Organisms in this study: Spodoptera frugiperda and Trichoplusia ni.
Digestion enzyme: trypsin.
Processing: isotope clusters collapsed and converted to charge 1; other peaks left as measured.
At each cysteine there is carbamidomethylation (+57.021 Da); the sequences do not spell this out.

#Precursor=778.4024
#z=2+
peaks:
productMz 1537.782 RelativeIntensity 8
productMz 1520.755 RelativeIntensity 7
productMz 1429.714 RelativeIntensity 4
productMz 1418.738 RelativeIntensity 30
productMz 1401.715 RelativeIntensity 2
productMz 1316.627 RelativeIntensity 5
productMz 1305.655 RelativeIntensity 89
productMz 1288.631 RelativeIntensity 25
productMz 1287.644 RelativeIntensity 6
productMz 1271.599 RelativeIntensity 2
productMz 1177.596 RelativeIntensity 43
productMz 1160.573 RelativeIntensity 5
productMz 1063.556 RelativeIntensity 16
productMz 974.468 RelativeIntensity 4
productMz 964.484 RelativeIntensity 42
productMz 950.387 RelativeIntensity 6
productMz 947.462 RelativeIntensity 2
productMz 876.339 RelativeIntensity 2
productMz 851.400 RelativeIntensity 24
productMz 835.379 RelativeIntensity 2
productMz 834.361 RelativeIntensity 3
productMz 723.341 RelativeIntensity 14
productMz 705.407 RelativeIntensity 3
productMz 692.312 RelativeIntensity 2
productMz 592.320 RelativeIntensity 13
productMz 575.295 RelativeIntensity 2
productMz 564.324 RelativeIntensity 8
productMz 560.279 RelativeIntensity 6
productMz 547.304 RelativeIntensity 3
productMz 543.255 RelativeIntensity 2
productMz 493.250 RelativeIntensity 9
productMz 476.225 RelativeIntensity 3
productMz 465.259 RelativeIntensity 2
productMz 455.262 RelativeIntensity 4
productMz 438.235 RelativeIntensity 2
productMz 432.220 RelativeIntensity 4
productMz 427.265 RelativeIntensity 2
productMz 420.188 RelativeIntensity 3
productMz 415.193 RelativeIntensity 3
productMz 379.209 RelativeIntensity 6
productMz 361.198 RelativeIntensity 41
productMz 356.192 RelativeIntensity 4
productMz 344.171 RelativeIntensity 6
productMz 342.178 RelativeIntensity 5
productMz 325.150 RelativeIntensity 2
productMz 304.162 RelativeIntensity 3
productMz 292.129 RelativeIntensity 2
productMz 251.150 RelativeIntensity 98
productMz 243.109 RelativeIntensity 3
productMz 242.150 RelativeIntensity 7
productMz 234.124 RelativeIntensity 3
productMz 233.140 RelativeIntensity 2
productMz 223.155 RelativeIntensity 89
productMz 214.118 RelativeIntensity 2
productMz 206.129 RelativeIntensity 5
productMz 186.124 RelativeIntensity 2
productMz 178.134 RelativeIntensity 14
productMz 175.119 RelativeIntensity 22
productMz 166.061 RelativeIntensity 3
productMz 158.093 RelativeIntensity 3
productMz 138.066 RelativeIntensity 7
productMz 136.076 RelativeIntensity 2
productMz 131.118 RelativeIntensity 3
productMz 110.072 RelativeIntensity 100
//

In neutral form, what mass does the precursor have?
That works out to 1554.790 Da: (m/z − 1.00728) × 2.

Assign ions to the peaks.
imm. H (110.072) | imm. Y (136.076) | y1-NH3 (158.093) | y1 (175.119) | internal NV-CO (186.124) | internal NV (214.118) | a2 (223.155) | b2-H2O (233.140) | internal LQ (242.150) | internal QN (243.109) | b2 (251.150) | internal QY (292.129) | y2 (304.162) | internal QNV (342.178) | internal LQN (356.192) | b3-H2O (361.198) | b3 (379.209) | y3-NH3 (415.193) | internal QYQ (420.188) | y3 (432.220) | internal LQNV (455.262) | a4 (465.259) | b4-NH3 (476.225) | b4 (493.250) | y4-NH3 (543.255) | y4 (560.279) | a5 (564.324) | b5-NH3 (575.295) | b5 (592.320) | b6 (705.407) | y5 (723.341) | y6 (851.400) | y7-NH3 (947.462) | y7 (964.484) | y8 (1063.556) | y9-NH3 (1160.573) | y9 (1177.596) | y10-H2O (1287.644) | y10-NH3 (1288.631) | y10 (1305.655) | y11-NH3 (1401.715) | y11 (1418.738)

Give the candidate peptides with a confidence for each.
HLQNVIQYQQER
Assignment confidence: 99%

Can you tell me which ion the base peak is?
m/z 110.072 is imm. H: the immonium ion of histidine.